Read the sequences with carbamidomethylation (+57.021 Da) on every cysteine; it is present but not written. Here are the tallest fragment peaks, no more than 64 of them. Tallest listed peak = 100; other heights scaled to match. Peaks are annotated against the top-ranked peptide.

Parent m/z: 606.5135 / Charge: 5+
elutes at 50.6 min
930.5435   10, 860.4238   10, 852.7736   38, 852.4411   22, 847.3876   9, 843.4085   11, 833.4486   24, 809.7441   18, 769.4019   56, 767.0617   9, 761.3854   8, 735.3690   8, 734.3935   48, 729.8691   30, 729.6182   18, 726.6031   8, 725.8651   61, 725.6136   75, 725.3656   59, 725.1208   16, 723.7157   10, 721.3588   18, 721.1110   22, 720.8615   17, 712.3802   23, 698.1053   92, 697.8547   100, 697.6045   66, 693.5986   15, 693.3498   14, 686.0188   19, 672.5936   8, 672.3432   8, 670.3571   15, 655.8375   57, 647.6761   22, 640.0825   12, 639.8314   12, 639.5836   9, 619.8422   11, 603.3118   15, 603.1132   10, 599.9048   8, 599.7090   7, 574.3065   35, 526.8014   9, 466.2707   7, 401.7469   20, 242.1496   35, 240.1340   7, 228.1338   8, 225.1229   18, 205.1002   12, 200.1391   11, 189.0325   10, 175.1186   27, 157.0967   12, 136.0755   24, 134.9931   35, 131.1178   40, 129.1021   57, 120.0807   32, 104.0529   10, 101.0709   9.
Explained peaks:
y1 175.1186
y6++ 401.7469
y7++ 466.2707
y9++ 574.3065
y10++ 655.8375
y11++ 712.3802
y12++ 769.4019
y13++ 833.4486
y15+++ 647.6761
y16+++ 686.0188
y17+++ 723.7157
y19+++ 809.7441
y20+++ 852.4411
b2 242.1496
b7 860.4238
b2-NH3 225.1229
p-NH3^5 603.1132
Q immonium 101.0709
M immonium 104.0529
F immonium 120.0807
Y immonium 136.0755
p-NH3^5 M+1 603.3118
y20+++ M+1 852.7736
Best match: LQTMKEELDFQKNIYSEELRETKR [very high]
Modifications: none; Elemental formula: C131H214N36O44S; Calculated mass: 3027.5335 Da; Mass error: -0.8 ppm; Share of listed intensity explained: 35%; Backbone bonds with an ion: 14 of 23; Protein: Prelamin-A/C (LMNA, P02545); Protein positions: 197-220; Neutral mass: 3027.531 Da

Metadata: The origin of the sample is Homo sapiens. The sample: run type: fraction series; material: ureter tissue; clinical group: healthy; extract: whole tissue protein extract, OFFGel isoelectric focusing prefractionation, tryptic digest; method: Q Exactive, 120 min reversed-phase gradient, DDA; fraction: OFFGel fraction 8. The proteins were cleaved with trypsin. The experiment used HCD for fragmentation.